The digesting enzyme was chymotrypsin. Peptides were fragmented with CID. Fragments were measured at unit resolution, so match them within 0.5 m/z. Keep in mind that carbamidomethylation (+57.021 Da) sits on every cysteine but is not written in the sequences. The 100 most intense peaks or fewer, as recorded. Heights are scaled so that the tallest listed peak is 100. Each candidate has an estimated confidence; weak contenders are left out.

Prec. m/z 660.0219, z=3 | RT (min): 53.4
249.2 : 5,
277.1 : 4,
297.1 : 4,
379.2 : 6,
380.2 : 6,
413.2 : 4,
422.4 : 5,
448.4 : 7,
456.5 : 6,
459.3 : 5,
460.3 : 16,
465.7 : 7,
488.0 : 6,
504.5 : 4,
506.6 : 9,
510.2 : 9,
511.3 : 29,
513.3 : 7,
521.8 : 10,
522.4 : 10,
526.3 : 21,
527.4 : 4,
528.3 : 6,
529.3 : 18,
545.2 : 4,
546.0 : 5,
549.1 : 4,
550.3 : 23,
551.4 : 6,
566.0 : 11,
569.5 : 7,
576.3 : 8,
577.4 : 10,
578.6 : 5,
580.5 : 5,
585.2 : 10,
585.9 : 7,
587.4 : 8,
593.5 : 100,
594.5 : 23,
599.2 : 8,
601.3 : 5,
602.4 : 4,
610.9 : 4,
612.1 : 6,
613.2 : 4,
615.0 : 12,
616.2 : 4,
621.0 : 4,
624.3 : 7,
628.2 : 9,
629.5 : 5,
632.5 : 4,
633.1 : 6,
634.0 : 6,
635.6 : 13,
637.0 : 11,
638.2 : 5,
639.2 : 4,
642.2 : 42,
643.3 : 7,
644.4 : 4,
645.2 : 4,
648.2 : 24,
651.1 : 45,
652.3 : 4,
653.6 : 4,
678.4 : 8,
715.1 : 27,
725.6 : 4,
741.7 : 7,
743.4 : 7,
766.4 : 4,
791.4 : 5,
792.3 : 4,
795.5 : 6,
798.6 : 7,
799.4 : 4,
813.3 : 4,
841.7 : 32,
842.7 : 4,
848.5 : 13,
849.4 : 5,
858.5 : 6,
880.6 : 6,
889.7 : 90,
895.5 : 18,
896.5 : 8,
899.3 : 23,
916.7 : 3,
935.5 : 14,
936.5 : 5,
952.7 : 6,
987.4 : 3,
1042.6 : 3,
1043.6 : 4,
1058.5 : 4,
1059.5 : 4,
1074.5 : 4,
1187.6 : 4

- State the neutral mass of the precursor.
  1977.044 Da, from (m/z − 1.00728) × 3.

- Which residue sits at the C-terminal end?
  Residue: tyrosine (Y).

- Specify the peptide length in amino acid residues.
  The peptide has 20 residues.

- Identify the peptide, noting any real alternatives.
  TVPGSKSTATISGLKPGVDY
Probability: 98%

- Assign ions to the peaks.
  y2: 297.1
b11^2: 522.4
y5: 550.3
y5 13C: 551.4
b12^2: 566.0
b13-18^2: 585.2
y18^3: 593.5
b14-18^2 or b14-17^2: 642.2
b14^2: 651.1
y6: 678.4
b15^2: 715.1
y7: 791.4
b18^2: 841.7
y8: 848.5
y8 13C: 849.4
y18^2: 889.7
b19^2: 899.3
y9: 935.5
y9 13C: 936.5
b11: 1043.6
b13: 1187.6

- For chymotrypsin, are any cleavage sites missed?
  1, on the C-terminal side of L14.

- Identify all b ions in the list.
  b11, b12, b13, b14, b15, b18 and b19.